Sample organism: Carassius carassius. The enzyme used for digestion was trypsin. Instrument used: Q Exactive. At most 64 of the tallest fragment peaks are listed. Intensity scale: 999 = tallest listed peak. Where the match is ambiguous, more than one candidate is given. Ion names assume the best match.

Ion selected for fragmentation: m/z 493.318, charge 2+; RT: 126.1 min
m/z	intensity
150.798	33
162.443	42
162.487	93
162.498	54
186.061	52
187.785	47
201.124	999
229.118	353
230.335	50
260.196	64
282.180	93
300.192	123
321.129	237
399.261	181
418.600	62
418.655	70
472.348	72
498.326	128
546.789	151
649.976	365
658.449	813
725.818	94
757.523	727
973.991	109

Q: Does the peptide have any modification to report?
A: Nope.

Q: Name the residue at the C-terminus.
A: That is lysine (K).

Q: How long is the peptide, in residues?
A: Residues: 9.

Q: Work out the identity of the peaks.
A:
260.20: y2
472.35: y4
658.45: y6
757.52: y7
229.12: b2
201.12: a2
300.19: a3
399.26: int. LVSV

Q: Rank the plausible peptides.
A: DLVSVLVLK, probability 0.98

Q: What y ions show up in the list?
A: y2, y4, y6 and y7.

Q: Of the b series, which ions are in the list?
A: b2.